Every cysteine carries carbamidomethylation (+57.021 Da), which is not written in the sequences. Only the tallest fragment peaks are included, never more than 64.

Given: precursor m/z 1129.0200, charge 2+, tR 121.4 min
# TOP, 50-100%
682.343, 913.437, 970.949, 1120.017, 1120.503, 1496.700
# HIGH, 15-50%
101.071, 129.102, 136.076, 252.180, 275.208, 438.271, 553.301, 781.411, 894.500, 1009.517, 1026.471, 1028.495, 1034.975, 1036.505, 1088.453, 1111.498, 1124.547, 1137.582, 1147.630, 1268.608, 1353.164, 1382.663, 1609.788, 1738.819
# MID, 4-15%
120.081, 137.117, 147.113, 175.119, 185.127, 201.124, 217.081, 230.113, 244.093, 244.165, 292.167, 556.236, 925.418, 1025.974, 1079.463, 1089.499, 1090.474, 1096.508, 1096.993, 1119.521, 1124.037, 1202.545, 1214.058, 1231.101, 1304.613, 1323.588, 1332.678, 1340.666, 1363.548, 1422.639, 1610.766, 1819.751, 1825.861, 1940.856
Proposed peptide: TSQN(+0.98)SELNNMQDLVEDYKK (confidence 90%) / TSQ(+0.98)NSELNNMQDLVEDYKK (confidence 5%)
Molecular formula: C93H149N25O38S
Mass error: +1.7 ppm
Bond coverage: 17 of 18
Protein match: Keratin, type II cytoskeletal 2 epidermal (KRT2, P35908)
Taxon: Homo sapiens
Observed mass: 2256.025 Da
Fragment ions, assuming the first: parent-NH3 2+ 1120.503; y15 2+ 913.437; parent-H2O 2+ 1120.017; y12 1496.700; y5 682.343; y16 2+ 970.949; y4 553.301; y7 894.500; y3 438.271; y6 781.411; Imm-Q 101.071; y1-H2O 129.102; y11 1382.663; y9 1137.582; y17-NH3 2+ 1026.471; y10 1268.608; y8 1009.517; y17 2+ 1034.975; Imm-Y 136.076; y13 1609.788; y14 1738.819; y2 275.208; b12 1363.548; internal QN(+0.98) 244.093; y1 147.113; internal YK 292.167; b16 1819.751; y17-H2O 2+ 1025.974; internal SE 217.081; y15 1825.861

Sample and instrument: Derived from Homo sapiens. Cleaved with trypsin. Fragmentation technique: HCD.